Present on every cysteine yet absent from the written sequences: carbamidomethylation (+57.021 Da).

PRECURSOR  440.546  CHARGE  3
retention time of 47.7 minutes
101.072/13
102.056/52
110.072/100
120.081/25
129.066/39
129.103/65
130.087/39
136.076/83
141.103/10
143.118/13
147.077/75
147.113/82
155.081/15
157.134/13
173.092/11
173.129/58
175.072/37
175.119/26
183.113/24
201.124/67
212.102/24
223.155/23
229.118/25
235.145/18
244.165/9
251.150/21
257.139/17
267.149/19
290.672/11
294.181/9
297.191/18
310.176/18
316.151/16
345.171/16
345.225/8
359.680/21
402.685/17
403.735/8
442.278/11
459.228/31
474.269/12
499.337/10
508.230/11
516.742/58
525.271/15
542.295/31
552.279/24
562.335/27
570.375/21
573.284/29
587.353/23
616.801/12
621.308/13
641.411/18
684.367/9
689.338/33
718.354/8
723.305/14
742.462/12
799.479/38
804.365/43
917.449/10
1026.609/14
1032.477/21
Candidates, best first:
#1 SSLDIDHNQYK, 99%
Modifications: none; Chemical formula: C56H86N16O21; Matched intensity: 60%; Neutral mass: 1318.616 Da; Cleavage: one end was not made by the enzyme
Annotated peaks:
101.072/13 <imm. Q>
102.056/52 <unknown>
110.072/100 <imm. H>
120.081/25 <unknown>
129.066/39 <unknown>
129.103/65 <y1-H2O>
130.087/39 <y1-NH3>
136.076/83 <imm. Y>
141.103/10 <unknown>
143.118/13 <unknown>
147.077/75 <a2>
147.113/82 <y1>
155.081/15 <unknown>
157.134/13 <unknown>
173.092/11 <unknown>
173.129/58 <SL-CO internal>
175.072/37 <b2>
175.119/26 <unknown>
183.113/24 <SL-H2O internal>
201.124/67 <SL internal>
212.102/24 <unknown>
223.155/23 <unknown>
229.118/25 <LD internal>
235.145/18 <unknown>
244.165/9 <unknown>
251.150/21 <unknown>
257.139/17 <unknown>
267.149/19 <unknown>
290.672/11 <unknown>
294.181/9 <unknown>
297.191/18 <unknown>
310.176/18 <y2>
316.151/16 <SLD internal>
345.171/16 <y5++>
345.225/8 <unknown>
359.680/21 <unknown>
402.685/17 <y6++>
403.735/8 <unknown>
442.278/11 <unknown>
459.228/31 <y7++>
474.269/12 <unknown>
499.337/10 <unknown>
508.230/11 <y8-NH3++>
516.742/58 <y8++>
525.271/15 <unknown>
542.295/31 <unknown>
552.279/24 <y4>
562.335/27 <unknown>
570.375/21 <unknown>
573.284/29 <y9++>
587.353/23 <unknown>
616.801/12 <y10++>
621.308/13 <unknown>
641.411/18 <unknown>
684.367/9 <unknown>
689.338/33 <y5>
718.354/8 <unknown>
723.305/14 <unknown>
742.462/12 <unknown>
799.479/38 <unknown>
804.365/43 <y6>
917.449/10 <y7>
1026.609/14 <unknown>
1032.477/21 <y8>

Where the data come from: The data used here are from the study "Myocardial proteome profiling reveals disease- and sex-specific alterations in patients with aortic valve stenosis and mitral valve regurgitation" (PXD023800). Sample source (organism): Homo sapiens. The sample: run type: pooled QC; method: Q Exactive HF-X, label-free data-dependent acquisition, unfractionated. Protease used: trypsin. Dissociation method: HCD.